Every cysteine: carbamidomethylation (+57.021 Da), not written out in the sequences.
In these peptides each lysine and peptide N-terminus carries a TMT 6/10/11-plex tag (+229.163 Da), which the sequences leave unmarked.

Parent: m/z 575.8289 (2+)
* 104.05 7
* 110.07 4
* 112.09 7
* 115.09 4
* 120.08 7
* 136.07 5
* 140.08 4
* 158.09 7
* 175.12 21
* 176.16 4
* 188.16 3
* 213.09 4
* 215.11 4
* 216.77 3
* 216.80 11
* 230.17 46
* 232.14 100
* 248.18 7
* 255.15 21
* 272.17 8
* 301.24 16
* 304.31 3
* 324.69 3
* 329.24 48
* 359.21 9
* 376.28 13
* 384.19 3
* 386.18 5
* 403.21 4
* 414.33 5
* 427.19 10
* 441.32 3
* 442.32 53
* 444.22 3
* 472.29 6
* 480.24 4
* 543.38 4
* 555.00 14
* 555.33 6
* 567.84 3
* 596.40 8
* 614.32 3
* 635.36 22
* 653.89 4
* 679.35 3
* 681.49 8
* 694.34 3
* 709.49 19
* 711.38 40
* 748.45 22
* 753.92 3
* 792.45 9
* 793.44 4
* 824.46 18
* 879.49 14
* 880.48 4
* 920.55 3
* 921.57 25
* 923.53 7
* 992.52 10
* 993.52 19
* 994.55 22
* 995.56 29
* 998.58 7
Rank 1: ELYIMPR
Probability correct: 0.99
Theoretical neutral mass: 1149.6419 Da | Matched intensity: 27% | Bond coverage: 6 of 6 | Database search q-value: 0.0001 | Precursor neutral mass: 1149.643 Da | Order not fixed by the main ion series: none
Annotation:
| m/z | ion |
|---|---|
| 104.05 | imm M |
| 112.09 | imm R-NH3 |
| 136.07 | imm Y |
| 158.09 | y1-NH3 |
| 175.12 | y1 |
| 230.17 | tag ion |
| 255.15 | y2-NH3 |
| 272.17 | y2 |
| 359.21 | b1 |
| 386.18 | y3-NH3 |
| 403.21 | y3 |
| 472.29 | b2 |
| 635.36 | b3 |
| 679.35 | y5 |
| 748.45 | b4 |
| 792.45 | y6 |
| 879.49 | b5 |

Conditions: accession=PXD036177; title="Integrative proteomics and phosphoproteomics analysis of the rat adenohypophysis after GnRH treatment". Biological source: Rattus norvegicus. Sample conditions: material: adenohypophysis; multiplexed conditions: negative control and GnRH (gonadorelin) treated. Digested with trypsin. Note that the data were acquired on Q Exactive HF with HCD fragmentation.